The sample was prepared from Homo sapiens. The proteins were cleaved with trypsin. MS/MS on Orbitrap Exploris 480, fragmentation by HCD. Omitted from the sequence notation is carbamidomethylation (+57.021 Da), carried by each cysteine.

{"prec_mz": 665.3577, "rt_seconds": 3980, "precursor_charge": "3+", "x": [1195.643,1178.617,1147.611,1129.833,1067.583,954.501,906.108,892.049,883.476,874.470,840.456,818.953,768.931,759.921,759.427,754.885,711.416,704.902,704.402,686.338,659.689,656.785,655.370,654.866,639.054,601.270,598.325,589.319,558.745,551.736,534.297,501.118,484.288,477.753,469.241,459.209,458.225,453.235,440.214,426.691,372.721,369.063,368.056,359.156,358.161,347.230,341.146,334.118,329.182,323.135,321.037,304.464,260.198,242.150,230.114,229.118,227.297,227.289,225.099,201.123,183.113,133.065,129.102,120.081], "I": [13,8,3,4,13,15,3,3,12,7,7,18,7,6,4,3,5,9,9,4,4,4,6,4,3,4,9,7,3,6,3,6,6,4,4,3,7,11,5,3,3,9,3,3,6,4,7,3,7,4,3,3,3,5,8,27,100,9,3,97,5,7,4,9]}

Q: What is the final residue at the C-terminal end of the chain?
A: K, that is, lysine.

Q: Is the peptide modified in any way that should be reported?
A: None to report.

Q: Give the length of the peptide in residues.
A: The peptide has 17 residues.

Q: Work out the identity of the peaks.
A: 129.10 y1-H2O, 201.12 a2, 225.10 int. HS, 229.12 b2, 230.11 int. TQ, 242.15 int. IQ, 260.20 y2, 329.18 int. TQV, 341.15 int. ETQ-H2O, 347.23 y3, 358.16 b3, 359.16 int. ETQ, 458.23 int. ETQV, 459.21 b4, 469.24 y8-NH3++, 477.75 y8++, 484.29 y4, 534.30 y9++, 589.32 y10-H2O++, 598.33 y10++, 654.87 y11++, 655.37 y11++ iso1, 686.34 b6, 704.40 y12++, 704.90 y12++ iso1, 711.42 y6, 759.43 y13-H2O++, 759.92 y13-NH3++, 818.95 y14++, 840.46 y7, 874.47 y15-H2O++, 883.48 y15++, 954.50 y8, 1067.58 y9, 1178.62 y10-NH3, 1195.64 y10

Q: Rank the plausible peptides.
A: DLETQVIQLNEQVHSLK
Confidence: high, 99%

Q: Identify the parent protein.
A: Microtubule-associated protein RP/EB family member 2 (MAPRE2, Q15555), residues 239 to 255.

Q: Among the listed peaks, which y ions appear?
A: y2, y3, y4, y6, y7, y8, y9, y10, y11, y12, y14 and y15.

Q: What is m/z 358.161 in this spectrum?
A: The identity of the m/z 358.161 peak is b3: the first 3 residues (DLE), charge 1+.

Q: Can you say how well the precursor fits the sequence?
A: Theoretical m/z = 665.3566, thus error = +1.6 ppm.